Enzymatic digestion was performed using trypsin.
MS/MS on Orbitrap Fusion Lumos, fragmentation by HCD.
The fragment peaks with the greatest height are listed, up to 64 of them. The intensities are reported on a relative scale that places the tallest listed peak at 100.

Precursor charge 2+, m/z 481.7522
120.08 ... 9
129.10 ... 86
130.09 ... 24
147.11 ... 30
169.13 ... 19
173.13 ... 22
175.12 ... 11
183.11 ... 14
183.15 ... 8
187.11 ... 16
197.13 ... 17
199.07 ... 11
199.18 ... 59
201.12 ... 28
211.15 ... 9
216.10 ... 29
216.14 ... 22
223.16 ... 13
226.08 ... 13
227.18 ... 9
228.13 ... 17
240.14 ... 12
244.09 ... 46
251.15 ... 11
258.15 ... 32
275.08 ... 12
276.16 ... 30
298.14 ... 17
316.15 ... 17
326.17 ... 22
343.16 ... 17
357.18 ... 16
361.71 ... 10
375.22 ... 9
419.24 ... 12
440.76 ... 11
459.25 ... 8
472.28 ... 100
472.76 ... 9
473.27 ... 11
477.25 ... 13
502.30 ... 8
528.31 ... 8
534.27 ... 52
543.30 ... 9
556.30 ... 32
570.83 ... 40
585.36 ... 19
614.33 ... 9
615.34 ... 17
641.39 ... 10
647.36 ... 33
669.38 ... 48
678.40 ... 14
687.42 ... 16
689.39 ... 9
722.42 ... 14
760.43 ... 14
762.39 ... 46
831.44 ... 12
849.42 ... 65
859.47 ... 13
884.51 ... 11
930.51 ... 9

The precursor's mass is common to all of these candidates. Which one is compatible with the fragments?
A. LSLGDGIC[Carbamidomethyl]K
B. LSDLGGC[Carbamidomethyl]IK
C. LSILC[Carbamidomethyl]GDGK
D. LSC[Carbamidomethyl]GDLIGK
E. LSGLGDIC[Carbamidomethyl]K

B
A count of matched b and y ions gives 5 for A, 8 for B, 4 for C, 4 for D and 5 for E.

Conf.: 99%
Explained peaks:
147.11,y1
477.25,y4
534.27,y5
647.36,y6
762.39,y7
849.42,y8
201.12,b2
316.15,b3
129.10,y1-18
130.09,y1-17
183.11,b2-18
298.14,b3-18
173.13,a2
228.13,int LGG
275.08,int GGC[Carbamidomethyl]
343.16,int DLGG